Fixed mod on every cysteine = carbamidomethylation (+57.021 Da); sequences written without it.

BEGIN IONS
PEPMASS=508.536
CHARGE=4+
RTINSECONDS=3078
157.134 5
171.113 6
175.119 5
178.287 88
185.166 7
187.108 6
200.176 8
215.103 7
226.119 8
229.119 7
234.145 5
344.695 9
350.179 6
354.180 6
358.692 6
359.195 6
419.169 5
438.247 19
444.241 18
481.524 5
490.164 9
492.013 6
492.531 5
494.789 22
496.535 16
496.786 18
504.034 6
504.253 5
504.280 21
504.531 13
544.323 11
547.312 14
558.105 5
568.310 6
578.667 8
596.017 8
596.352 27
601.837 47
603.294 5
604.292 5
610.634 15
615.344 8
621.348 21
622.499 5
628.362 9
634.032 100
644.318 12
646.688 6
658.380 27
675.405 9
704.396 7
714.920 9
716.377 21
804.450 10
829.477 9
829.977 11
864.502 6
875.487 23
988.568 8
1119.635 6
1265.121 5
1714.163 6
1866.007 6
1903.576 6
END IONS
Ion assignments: y17+++ 634.03; y11++ 601.84; y12++ 658.38; y8 875.49; y9++ 494.79; p-NH3++++ 504.28; b6 716.38; y8++ 438.25; y5 547.31; p-NH3++++ 13C 504.53; y10++ 544.32; y7 804.45; y13++ 714.92; y6 675.41; y9 988.57; y16+++ 596.02; ID internal 229.12; DV internal 215.10; b6-NH3++ 350.18; b6++ 358.69; DV-CO internal 187.11; p-H2O++++ 504.03; b5 603.29; y2 234.15
Assignment: MNKTQLIDVIAEKAELSK, probability 0.99
Mods: none; Molecular formula: C88H155N23O29S; Calculated mass: 2030.1082 Da; Share of listed intensity explained: 49%; Cleavages seen: 12 of 17; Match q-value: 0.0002; Organism: Escherichia coli

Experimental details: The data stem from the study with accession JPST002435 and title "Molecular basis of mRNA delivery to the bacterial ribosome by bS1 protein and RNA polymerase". Taxon: Escherichia coli. The study examines how the 30S ribosomal subunit is recruited to mRNAs by ribosomal protein bS1 and RNA polymerase, combining cryo-EM, single-molecule fluorescence and whole-cell cross-linking mass spectrometry. These runs are peptide size-exclusion fractions of one cross-linked E. coli sample enriched by RNA polymerase (RpoB) pull-down, each injected once or twice. Sample conditions: fraction: peptide SEC fraction 8. The proteins were cleaved with trypsin. The fragmentation method was HCD, and the measurements were made on Orbitrap Fusion Lumos.